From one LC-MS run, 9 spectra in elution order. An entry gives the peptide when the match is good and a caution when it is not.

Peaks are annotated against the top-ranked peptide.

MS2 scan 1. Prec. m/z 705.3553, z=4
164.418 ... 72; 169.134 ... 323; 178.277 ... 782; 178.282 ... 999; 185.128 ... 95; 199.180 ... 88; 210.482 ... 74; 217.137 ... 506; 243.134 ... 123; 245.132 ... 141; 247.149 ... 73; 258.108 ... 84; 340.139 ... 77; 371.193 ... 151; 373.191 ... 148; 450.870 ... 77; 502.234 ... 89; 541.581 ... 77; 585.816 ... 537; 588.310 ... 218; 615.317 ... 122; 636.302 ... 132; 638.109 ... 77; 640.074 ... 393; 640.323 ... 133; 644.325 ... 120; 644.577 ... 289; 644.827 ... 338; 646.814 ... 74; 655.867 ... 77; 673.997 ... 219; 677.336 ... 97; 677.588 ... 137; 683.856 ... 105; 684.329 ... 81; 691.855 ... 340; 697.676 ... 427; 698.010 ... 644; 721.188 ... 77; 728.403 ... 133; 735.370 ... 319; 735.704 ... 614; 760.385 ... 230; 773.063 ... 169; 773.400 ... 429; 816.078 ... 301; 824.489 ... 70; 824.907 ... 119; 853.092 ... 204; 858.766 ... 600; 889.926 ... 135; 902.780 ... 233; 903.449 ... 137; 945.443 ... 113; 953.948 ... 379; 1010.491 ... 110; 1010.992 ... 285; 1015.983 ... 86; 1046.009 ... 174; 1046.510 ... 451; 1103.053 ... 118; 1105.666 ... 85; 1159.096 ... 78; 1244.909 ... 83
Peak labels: 588.310 (y5); 585.816 (y10 2+); 691.855 (y12 2+ +PD); 760.385 (y13 2+ +H); 953.948 (y16 2+ +EEE); 636.302 (y16 3+); 1010.491 (y17 2+ +I); 673.997 (y17 3+); 1046.009 (y18 2+ +A); 697.676 (y18 3+); 735.370 (y19 3+ +I); 1159.096 (y20 2+ +L); 773.063 (y20 3+); 816.078 (y21 3+ +E); 858.766 (y22 3+ +Q); 644.325 (y22 4+); 245.132 (b2 +LM); 373.191 (b3 +Q); 502.234 (b4 +E); 615.317 (b5 +L); 728.403 (b6 +I); 945.443 (y16-NH3 2+); 217.137 (a2); 371.193 (int QEL); 644.577 (y22 4+ M+1); 644.827 (y22 4+ M+2); 698.010 (y18 3+ M+1); 735.704 (y19 3+ M+1); 773.400 (y20 3+ M+1)
Proposed peptide: LMQELIAIEEEHPDLRTPDSPTQR
Probability: 90%

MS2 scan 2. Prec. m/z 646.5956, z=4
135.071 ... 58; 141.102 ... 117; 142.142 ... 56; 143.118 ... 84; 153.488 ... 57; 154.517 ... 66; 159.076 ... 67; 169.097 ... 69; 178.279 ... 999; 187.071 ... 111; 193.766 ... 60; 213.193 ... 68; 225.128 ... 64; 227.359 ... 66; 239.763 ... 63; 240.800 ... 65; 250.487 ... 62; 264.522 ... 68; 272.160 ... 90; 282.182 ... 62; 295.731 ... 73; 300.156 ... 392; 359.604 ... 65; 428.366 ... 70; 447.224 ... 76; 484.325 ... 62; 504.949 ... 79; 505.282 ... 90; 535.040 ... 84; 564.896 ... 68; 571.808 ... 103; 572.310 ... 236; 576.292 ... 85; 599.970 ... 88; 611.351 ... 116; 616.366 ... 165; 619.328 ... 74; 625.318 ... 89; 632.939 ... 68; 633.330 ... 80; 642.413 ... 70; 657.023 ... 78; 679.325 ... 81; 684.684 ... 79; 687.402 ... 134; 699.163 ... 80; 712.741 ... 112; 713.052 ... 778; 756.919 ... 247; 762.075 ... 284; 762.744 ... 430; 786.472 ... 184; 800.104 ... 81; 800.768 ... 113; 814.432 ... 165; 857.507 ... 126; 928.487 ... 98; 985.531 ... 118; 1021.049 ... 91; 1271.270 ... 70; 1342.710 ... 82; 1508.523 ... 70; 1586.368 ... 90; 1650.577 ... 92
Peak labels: 611.351 (y12 2+); 756.919 (y15 2+ +PGH); 504.949 (y15 3+); 814.432 (y16 2+ +D); 928.487 (y18 2+ +EV); 619.328 (y18 3+); 657.023 (y19 3+ +L); 713.052 (y21 3+ +PA); 762.075 (y22 3+ +F); 571.808 (y22 4+); 187.071 (b2 +GE); 300.156 (b3 +I); 447.224 (b4 +F); 159.076 (a2); 272.160 (a3); 282.182 (int PAL); 625.318 (int PALEVD); 505.282 (y15 3+ M+1)
Proposed peptide: GEIFPALEVDPGHPGVLALTASHQK
Probability: 90%

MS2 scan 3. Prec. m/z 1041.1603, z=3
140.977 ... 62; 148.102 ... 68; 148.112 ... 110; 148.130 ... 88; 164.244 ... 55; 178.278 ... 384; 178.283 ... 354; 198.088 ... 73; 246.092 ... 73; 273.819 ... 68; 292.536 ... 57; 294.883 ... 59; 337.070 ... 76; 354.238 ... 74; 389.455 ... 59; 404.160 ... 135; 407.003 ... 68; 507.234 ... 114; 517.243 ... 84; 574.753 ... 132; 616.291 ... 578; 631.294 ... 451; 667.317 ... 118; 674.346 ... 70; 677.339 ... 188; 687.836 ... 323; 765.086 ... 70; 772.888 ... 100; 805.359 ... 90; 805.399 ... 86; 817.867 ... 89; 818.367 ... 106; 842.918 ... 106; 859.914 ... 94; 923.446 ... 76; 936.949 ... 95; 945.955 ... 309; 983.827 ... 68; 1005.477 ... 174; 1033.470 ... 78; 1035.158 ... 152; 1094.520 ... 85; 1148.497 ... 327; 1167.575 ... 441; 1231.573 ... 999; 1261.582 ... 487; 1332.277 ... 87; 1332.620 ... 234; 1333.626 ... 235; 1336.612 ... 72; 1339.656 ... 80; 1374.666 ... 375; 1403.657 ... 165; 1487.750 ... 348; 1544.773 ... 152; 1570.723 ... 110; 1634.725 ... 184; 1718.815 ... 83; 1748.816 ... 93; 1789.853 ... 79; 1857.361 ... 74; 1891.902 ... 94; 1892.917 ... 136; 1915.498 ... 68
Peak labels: 507.234 (y4); 677.339 (y6 +GL); 805.399 (y7 +Q); 1005.477 (y9 +AE); 1231.573 (y11 +PE); 616.291 (y11 2+); 1332.620 (y12 +T); 1403.657 (y13 +A); 1634.725 (y15 +GC[+71.0371]); 817.867 (y15 2+); 805.359 (b8); 1033.470 (b10 +ID); 517.243 (b10 2+); 1148.497 (b11 +D); 574.753 (b11 2+); 1261.582 (b12 +L); 631.294 (b12 2+); 1374.666 (b13 +I); 687.836 (b13 2+); 1487.750 (b14 +I); 1544.773 (b15 +G); 772.888 (b15 2+); 1718.815 (b16 +C[+71.0371]); 859.914 (b16 2+); 1789.853 (b17 +A); 945.955 (b18 2+ +T); 1094.520 (b21 2+ +PEA); 1167.575 (y11-CH4SO); 1339.656 (y13-CH4SO); 1570.723 (y15-CH4SO); 936.949 (b18-H2O 2+); 1035.158 (prec-H2O 3+); 246.092 (int C[+71.0371]A); 404.160 (int GC[+71.0371]AT); 818.367 (y15 2+ M+1); 1333.626 (y12 M+1)
Proposed peptide: RAGGYEGNIDDLIIGC[+71.0371]ATPEAEQGLNM[+15.9949]AR
Probability: 90%

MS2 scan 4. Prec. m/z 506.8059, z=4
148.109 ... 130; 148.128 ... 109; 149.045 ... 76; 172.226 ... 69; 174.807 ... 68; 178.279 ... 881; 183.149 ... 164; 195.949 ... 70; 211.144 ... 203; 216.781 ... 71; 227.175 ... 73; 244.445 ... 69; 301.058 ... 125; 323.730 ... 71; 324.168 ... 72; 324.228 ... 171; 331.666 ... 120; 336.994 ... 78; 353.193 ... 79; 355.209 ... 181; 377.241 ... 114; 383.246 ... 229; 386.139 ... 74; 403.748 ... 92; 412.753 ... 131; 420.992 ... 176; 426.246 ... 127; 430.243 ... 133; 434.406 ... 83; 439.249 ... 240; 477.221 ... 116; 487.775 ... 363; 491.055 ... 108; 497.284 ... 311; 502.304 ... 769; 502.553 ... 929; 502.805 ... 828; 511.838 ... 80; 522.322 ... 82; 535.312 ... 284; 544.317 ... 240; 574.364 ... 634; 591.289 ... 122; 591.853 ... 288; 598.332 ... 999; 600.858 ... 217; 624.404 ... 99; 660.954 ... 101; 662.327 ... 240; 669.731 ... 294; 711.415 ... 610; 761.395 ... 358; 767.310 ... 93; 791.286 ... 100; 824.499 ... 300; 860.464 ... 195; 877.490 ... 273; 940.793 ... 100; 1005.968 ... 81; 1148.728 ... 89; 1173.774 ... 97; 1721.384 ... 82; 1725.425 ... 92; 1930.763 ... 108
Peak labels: 355.209 (y3 +HAK); 426.246 (y4 +A); 497.284 (y5 +A); 598.332 (y6 +T); 711.415 (y7 +L); 824.499 (y8 +L); 412.753 (y8 2+); 574.364 (y11 2+ +PLL); 383.246 (y11 3+); 877.490 (b9); 439.249 (b9 2+); 487.775 (b10 2+ +P); 544.317 (b11 2+ +L); 600.858 (b12 2+ +L); 403.748 (y8-H2O 2+); 477.221 (b5-H2O); 591.289 (b6-NH3); 662.327 (b7-NH3); 331.666 (b7-NH3 2+); 761.395 (b8-NH3); 860.464 (b9-NH3); 430.243 (b9-H2O 2+); 535.312 (b11-H2O 2+); 591.853 (b12-H2O 2+); 502.304 (prec-H2O 4+); 502.553 (prec-NH3 4+); 183.149 (int PL-CO); 211.144 (int PL); 227.175 (int LL); 324.228 (int PLL); 502.805 (prec-NH3 4+ M+1)
Proposed peptide: QGATHIAVVPLLLLTAAHAK
Probability: 90%

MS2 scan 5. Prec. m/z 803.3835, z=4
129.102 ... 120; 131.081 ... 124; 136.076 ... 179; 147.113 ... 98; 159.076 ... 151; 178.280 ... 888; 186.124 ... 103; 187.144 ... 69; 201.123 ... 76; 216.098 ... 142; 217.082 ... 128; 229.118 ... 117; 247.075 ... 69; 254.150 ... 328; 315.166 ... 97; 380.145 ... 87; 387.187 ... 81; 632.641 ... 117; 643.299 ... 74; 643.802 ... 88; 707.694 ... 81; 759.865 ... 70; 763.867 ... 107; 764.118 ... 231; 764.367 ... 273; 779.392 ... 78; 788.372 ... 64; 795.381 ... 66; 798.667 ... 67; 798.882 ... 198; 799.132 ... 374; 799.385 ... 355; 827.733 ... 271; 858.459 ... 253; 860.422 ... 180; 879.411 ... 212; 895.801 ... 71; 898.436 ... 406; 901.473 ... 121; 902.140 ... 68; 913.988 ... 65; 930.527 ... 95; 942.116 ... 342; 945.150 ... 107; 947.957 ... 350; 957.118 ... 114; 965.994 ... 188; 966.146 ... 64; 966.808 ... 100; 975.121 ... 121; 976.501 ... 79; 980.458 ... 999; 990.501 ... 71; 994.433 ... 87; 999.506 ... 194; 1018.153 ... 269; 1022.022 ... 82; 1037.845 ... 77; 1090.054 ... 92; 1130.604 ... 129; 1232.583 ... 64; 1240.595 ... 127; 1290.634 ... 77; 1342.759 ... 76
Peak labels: 147.113 (y1 +K); 879.411 (y7); 994.433 (y8 +D); 643.299 (y10 2+ +YK); 947.957 (y16 2+); 1240.595 (y21 2+); 860.422 (y22 3+ +V); 898.436 (y23 3+ +N); 942.116 (y24 3+ +M); 980.458 (y25 3+ +D); 1018.153 (y26 3+ +I); 763.867 (y26 4+); 159.076 (b2 +GT); 387.187 (b4 +ID); 129.102 (y1-H2O); 254.150 (b3-H2O); 131.081 (a2); 798.882 (prec-H2O 4+); 799.132 (prec-NH3 4+); 201.123 (int ID-CO); 229.118 (int ID); 247.075 (int DM); 136.076 (Imm-Y); 643.802 (y10 2+ M+1); 764.118 (y26 4+ M+1); 764.367 (y26 4+ M+2); 799.385 (prec-NH3 4+ M+1)
Proposed peptide: GTIDMNVDDNLKPLGLNDYKDPEYDLDK
Probability: 90%

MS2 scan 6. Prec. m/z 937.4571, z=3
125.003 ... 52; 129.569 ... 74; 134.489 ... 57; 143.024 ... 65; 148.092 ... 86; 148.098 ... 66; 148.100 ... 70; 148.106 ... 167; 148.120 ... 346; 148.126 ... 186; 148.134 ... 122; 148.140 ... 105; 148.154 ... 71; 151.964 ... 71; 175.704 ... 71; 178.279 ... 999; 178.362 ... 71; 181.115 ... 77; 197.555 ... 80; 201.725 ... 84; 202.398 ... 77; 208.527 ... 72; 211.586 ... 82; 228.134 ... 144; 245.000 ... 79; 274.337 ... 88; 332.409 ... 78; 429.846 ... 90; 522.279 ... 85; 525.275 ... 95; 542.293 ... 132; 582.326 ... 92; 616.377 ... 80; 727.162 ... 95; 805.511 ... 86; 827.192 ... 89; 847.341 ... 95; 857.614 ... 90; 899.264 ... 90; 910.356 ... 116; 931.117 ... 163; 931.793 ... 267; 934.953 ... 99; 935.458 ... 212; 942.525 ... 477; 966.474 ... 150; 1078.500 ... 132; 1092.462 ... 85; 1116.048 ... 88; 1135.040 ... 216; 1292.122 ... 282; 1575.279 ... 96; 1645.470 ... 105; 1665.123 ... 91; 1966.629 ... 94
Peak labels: 966.474 (y9); 1078.500 (y20 2+); 1135.040 (y21 2+ +L); 1292.122 (y24 2+ +TNV); 228.134 (b2 +VQ); 542.293 (b5 +TNV)
Proposed peptide: VQTNVLNDVIMDAVAM[Oxidation]NPTPTHNGSR
Probability: 40%
Alternatives: VQTNVLNDVIM[Oxidation]DAVAMNPTPTHNGSR - 20%
The doubt is over which residue is modified.

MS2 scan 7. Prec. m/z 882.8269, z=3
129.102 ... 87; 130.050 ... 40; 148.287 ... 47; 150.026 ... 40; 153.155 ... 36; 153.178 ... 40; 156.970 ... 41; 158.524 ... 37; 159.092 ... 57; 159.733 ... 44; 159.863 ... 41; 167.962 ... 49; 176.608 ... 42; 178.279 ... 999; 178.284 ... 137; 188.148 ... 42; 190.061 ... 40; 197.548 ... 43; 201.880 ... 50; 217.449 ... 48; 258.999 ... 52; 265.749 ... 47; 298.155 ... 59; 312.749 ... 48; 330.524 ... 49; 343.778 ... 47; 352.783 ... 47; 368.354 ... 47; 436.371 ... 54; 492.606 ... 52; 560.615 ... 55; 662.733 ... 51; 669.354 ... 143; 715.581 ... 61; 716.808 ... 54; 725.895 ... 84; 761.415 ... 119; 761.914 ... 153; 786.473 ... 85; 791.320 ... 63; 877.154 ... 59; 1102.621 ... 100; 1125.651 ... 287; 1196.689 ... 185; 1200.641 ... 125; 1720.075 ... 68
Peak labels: 786.473 (y8); 1125.651 (y11 +PEL); 1196.689 (y12 +A); 1102.621 (y21 2+); 1200.641 (b10); 669.354 (b11 2+ +H); 725.895 (b12 2+ +I); 761.415 (b13 2+ +A); 129.102 (y1-H2O); 298.155 (b2-NH3); 877.154 (prec-NH3 3+); 159.092 (Imm-W); 761.914 (b13 2+ M+1)
Proposed peptide: KWQPDFITALHIAPELPVGTIATK
Probability: 90%

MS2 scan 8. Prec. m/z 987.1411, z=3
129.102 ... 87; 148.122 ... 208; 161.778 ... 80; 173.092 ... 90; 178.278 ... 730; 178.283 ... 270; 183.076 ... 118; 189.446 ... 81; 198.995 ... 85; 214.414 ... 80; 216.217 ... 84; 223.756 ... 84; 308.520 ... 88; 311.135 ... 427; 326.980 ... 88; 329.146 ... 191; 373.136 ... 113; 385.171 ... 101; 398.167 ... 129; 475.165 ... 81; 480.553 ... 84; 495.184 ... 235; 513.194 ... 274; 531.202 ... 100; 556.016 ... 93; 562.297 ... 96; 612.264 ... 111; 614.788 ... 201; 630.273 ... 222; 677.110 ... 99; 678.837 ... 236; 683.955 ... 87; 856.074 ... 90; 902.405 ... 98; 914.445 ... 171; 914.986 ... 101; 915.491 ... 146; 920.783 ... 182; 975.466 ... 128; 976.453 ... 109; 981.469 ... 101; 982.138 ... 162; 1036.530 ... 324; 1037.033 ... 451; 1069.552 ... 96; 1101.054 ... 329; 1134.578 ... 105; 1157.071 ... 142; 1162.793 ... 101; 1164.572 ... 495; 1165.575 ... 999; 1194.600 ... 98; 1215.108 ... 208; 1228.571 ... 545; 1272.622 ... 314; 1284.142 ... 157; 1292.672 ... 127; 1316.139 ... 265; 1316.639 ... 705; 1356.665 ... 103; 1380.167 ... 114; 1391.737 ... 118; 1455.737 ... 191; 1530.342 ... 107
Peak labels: 1228.571 (y10); 614.788 (y10 2+); 1356.665 (y11 +K); 678.837 (y11 2+); 1455.737 (y12 +V); 914.986 (y15 2+ +FLI); 1036.530 (y18 2+ +GAD); 1101.054 (y19 2+ +E); 1165.575 (y20 2+ +E); 1215.108 (y21 2+ +V); 1272.622 (y22 2+ +D); 1316.139 (y23 2+ +S); 1380.167 (y24 2+ +Q); 329.146 (b3 +EAQ); 531.202 (b5 +SD); 630.273 (b6 +V); 1164.572 (y10-CH4SO); 1292.672 (y11-CH4SO); 1391.737 (y12-CH4SO); 1157.071 (y20-NH3 2+); 1284.142 (y23-CH4SO 2+); 183.076 (b2-H2O); 311.135 (b3-H2O); 398.167 (b4-H2O); 513.194 (b5-H2O); 612.264 (b6-H2O); 173.092 (a2); 981.469 (prec-NH3 3+); 373.136 (int EGAD); 915.491 (y15 2+ M+1); 1037.033 (y18 2+ M+1); 1316.639 (y23 2+ M+1)
Proposed peptide: EAQSDVEEGADFLIVKPSLSYM[Oxidation]DIMR
Probability: 55%
Alternatives: EAQSDVEEGADFLIVKPSLSYMDIM[Oxidation]R - 30%
The doubt is over which residue is modified.

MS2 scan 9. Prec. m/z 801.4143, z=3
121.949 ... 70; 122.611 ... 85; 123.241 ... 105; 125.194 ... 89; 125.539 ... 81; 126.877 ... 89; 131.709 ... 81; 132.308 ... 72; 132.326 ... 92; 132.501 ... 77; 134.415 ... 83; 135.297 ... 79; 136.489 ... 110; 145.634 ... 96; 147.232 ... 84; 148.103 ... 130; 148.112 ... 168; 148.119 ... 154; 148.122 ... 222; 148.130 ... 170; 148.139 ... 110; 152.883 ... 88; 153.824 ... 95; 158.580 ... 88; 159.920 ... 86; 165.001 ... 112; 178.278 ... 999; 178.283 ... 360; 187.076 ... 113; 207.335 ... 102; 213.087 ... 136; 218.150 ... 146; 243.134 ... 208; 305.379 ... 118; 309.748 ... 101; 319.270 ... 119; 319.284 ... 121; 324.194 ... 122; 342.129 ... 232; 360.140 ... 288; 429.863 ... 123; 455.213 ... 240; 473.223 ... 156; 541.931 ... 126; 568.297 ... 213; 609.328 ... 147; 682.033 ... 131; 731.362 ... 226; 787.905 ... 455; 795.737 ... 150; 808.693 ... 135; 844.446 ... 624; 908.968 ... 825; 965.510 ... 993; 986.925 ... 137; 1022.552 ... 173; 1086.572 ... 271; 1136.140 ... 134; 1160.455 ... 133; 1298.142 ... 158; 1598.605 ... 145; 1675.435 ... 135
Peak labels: 218.150 (y2 +AK); 609.328 (y11 2+); 731.362 (y13 2+ +DE); 787.905 (y14 2+ +L); 844.446 (y15 2+ +I); 908.968 (y16 2+ +E); 965.510 (y17 2+ +L); 1086.572 (y19 2+ +EI); 360.140 (b3 +ETE); 473.223 (b4 +I); 213.087 (b2-H2O); 342.129 (b3-H2O); 455.213 (b4-H2O); 568.297 (b5-H2O); 795.737 (prec-NH3 3+); 243.134 (int EI)
Proposed peptide: ETEILEILDENSRADLETIAK
Probability: 90%

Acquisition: Species sampled: Bacillus subtilis subsp. subtilis str. 168. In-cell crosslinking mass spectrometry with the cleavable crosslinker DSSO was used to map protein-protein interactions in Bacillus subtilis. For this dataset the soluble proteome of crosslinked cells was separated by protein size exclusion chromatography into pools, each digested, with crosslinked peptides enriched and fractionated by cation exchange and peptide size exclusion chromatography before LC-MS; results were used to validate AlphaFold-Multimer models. Cells crosslinked in suspension with DSSO, lysed; soluble proteome fractionated by protein SEC into pools; tryptic digestion; crosslinked peptides enriched by SCX and separated by peptide SEC; Orbitrap Fusion Lumos or Q Exactive HF LC-MS/MS. Recorded for this sample: strain: 168; material: cells, soluble proteome; treatment: in-cell crosslinking with DSSO; extract: crosslinked peptides enriched by cation exchange and size exclusion chromatography. Cleaved with trypsin. Measured on Orbitrap Fusion Lumos.